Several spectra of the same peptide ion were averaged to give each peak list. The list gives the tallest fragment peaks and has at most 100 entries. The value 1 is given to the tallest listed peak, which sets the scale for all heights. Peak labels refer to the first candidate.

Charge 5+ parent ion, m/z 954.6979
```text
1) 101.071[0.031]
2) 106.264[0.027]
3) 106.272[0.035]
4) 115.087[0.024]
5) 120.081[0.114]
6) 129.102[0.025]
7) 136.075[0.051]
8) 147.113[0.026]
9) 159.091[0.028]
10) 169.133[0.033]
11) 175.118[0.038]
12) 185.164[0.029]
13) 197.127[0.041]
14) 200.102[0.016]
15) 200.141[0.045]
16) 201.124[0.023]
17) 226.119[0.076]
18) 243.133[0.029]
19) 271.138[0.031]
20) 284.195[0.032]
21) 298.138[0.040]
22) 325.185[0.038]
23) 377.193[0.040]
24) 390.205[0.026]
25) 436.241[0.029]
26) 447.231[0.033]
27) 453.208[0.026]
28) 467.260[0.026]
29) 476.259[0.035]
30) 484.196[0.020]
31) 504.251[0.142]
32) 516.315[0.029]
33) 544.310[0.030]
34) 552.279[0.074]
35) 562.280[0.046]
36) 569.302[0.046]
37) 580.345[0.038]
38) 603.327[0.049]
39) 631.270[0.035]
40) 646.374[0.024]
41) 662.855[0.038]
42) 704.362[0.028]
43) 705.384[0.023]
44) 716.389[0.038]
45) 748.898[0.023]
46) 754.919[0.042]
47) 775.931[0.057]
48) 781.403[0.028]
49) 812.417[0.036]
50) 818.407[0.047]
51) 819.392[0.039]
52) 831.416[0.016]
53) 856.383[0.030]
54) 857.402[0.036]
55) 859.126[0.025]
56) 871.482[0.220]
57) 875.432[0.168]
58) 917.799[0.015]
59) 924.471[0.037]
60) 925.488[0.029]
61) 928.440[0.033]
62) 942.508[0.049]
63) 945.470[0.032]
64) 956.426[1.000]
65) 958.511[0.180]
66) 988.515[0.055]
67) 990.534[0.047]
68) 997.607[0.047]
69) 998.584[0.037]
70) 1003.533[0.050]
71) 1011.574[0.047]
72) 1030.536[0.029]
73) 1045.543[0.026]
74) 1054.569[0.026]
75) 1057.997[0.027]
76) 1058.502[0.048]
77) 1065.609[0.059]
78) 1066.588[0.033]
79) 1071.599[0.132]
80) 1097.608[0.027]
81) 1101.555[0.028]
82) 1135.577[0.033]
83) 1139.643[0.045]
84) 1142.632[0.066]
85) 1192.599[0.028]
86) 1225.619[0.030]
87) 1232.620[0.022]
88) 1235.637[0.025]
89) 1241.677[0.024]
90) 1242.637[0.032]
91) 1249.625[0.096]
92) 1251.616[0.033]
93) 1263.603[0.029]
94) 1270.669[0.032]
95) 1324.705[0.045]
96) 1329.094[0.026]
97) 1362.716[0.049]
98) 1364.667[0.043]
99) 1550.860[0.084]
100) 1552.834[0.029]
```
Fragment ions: 175.118 y1 +R, 390.205 y4 +GTG, 447.231 y5 +G, 504.251 y6 +G, 603.327 y7 +V, 704.362 y8 +T, 818.407 y9 +N, 875.432 y10 +G, 988.515 y11 +L, 1135.577 y12 +F, 1192.599 y13 +G, 1249.625 y14 +G, 1362.716 y15 +L, 569.302 b5, 819.392 b7 +SY, 942.508 b17^2+, 1232.620 y14-NH3, 871.482 y20-H2O^2+, 453.208 b4-NH3, 552.279 b5-NH3, 990.534 b18-NH3^2+, 1054.569 b19-NH3^2+, 101.071 a1, 200.141 a2, 271.138 internal VGGG, 284.195 internal AVL, 325.185 internal PVQ, 120.081 immonium F, 136.075 immonium Y
Shortlist: {"QVQNVSYGTIVN[+0.9840]VRPVQIQGGDDSNVIGAIGGAVLGGFLGNTVGGGTGR": 0.65, "QVQNVSYGTIVNVRPVQIQGGDDSN[+0.9840]VIGAIGGAVLGGFLGNTVGGGTGR": 0.20}
The doubt is over which residue is modified.
Protein: Outer membrane lipoprotein SlyB (slyB, P0A905); Residues: 36-84; Taxon: Escherichia coli

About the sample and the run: Derived from Escherichia coli. Precursors were fragmented using HCD.